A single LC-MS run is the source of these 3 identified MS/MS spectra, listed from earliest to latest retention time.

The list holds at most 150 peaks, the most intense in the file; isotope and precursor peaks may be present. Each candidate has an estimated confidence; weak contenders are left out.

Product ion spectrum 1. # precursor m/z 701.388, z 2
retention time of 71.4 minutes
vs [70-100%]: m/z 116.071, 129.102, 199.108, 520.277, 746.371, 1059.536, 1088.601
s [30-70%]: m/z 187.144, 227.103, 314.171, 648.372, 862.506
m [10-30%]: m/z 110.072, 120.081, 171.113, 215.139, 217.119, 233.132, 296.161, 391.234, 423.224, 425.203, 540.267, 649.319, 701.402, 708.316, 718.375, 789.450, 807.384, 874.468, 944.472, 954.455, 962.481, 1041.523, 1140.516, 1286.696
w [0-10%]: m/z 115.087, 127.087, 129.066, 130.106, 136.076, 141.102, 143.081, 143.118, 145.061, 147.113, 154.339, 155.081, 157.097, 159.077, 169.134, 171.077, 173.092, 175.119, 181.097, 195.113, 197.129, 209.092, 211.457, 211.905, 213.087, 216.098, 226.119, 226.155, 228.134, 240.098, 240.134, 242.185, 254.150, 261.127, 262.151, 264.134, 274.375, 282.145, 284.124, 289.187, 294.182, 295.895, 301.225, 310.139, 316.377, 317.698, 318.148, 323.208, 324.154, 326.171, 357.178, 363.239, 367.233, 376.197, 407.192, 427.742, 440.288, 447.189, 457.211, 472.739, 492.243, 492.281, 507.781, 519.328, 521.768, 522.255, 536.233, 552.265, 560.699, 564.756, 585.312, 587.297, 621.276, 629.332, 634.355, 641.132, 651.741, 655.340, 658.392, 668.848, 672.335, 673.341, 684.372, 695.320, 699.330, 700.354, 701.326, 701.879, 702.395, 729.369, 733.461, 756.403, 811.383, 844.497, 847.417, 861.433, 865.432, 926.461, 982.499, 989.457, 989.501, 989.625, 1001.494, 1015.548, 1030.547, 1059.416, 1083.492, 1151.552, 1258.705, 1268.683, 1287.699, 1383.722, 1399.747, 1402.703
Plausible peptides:
  TIKPPPVEPEPTP	almost certain
Formula: C65H104N14O20
Backbone bonds with an ion: 10 of 12
Protein: Titin (TTN, Q8WZ42)
Location: 11958-11970
Order not fixed by the main ion series: T1-I2, P9-E10
Interpreted peaks:
y1: 116.071
a2: 187.144
int(PP): 195.113
b2-H2O: 197.129
y2-H2O: 199.108
int(EP-H2O): 209.092
b2: 215.139
y2: 217.119
int(KP): 226.155
int(EP): 227.103
int(IK): 242.185
int(PPV): 294.182
y3-H2O: 296.161
y3: 314.171
b6++: 317.698
int(KPP): 323.208
int(PEP): 324.154
int(PVE): 326.171
b7++: 367.233
int(PPPV): 391.234
int(PPVE): 423.224
y4-H2O: 425.203
b4: 440.288
b5-H2O: 519.328
int(PPPVE): 520.277
y5-H2O: 522.255
y5: 540.267
int(PVEPE): 552.265
y11-H2O++: 585.312
int(PPVEPE): 649.319
b7: 733.461
b8-H2O: 844.497
y8-H2O: 847.417
b8: 862.506
y8: 865.432
y9-H2O: 944.472
y9: 962.481
y10-H2O: 1041.523
y10: 1059.536
b10: 1088.601
a12: 1258.705
b12-H2O: 1268.683
b12: 1286.696
b12 isotope: 1287.699

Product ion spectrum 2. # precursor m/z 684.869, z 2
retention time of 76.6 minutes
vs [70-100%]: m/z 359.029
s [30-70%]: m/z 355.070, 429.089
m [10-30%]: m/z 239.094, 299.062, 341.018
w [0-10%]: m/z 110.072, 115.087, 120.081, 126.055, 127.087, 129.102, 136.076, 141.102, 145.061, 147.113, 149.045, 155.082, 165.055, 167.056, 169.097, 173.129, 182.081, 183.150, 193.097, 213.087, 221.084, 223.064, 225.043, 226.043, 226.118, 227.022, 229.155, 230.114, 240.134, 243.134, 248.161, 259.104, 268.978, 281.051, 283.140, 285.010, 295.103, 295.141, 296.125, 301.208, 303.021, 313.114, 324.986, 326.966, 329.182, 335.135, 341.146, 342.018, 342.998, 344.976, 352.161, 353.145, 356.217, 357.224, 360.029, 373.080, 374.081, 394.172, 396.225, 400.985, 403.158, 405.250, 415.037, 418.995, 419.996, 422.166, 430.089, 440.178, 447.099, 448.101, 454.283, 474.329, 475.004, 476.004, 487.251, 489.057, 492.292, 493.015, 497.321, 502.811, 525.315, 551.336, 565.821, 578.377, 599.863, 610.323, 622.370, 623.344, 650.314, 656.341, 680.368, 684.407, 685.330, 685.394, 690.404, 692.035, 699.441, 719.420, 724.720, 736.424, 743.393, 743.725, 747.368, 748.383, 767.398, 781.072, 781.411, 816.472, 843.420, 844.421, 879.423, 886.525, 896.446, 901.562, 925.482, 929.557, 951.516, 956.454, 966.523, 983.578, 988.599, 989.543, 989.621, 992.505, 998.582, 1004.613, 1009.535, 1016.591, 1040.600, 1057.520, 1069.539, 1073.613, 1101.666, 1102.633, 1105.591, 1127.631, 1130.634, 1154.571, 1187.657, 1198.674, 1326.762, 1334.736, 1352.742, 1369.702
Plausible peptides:
  SLRPAPPPISGGGY	almost certain
Formula: C62H97N17O18
Backbone bonds with an ion: 10 of 13
Protein: Fibrinogen beta chain (FGB, P02675)
Location: 58-71
Order not fixed by the main ion series: S1-R3, P4-A5
Interpreted peaks:
imm(Y): 136.076
a2: 173.129
y1: 182.081
y3: 296.125
y4-H2O: 335.135
y4: 353.145
b3: 357.224
y5-H2O: 422.166
y5: 440.178
a5: 497.321
b5: 525.315
b12++: 565.821
b6: 622.370
y7: 650.314
b7: 719.420
y8: 747.368
b8: 816.472
y9: 844.421
a9: 901.562
b9: 929.557
a10: 988.599
b10-H2O: 998.582
b10: 1016.591
b11: 1073.613
a12: 1102.633
b12: 1130.634
b13: 1187.657

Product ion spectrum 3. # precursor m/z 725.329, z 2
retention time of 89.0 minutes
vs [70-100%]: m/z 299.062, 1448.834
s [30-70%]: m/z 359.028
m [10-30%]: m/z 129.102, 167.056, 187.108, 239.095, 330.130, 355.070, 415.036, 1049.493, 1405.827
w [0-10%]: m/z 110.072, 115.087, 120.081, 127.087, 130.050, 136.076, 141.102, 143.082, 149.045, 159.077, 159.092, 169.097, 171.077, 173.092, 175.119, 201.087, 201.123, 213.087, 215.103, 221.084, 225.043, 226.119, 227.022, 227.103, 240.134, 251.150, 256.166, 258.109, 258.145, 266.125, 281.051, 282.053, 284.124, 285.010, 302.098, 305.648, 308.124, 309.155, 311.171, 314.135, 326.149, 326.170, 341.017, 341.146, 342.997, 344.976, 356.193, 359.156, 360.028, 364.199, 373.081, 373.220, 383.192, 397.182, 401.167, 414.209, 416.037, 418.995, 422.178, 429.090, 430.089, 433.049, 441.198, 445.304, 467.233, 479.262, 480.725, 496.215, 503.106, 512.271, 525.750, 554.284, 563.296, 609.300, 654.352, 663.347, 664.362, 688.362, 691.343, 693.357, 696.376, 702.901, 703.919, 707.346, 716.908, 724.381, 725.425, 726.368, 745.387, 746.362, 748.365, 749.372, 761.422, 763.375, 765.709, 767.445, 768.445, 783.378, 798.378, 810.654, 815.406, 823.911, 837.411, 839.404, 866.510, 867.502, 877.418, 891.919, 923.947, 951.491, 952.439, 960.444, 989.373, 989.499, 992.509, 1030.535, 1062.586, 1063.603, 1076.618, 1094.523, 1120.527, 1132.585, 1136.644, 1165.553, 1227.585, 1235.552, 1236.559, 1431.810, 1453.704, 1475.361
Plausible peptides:
  DVDAPDIDIHGPDA	almost certain
Formula: C61H92N16O25
Backbone bonds with an ion: 8 of 13
Protein: Neuroblast differentiation-associated protein AHNAK (AHNAK, Q09666)
Location: 3261-3274
Order not fixed by the main ion series: D1-V2, I7-D8, G11-A14
Interpreted peaks:
imm(H): 110.072
a2: 187.108
b2: 215.103
y3-H2O: 284.124
b3: 330.130
y4-H2O: 341.146
y4: 359.156
b4: 401.167
y5: 496.215
y6: 609.300
y8: 837.411
y9: 952.439
y10: 1049.493
y11: 1120.527
y12: 1235.552
y12 isotope: 1236.559

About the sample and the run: organism=Homo sapiens. Wound fluid mixed with 8 M urea plus RapiGest, 30 kDa cut-off filtration, filtrate peptides analysed by C18 nanoLC-MS/MS on Orbitrap Fusion or Q Exactive HF-X, top-20 data-dependent acquisition, label free. The sample: material: wound fluid; method: Q Exactive HF-X, label free, data-dependent acquisition. Peptides analyzed as is, no protease digest.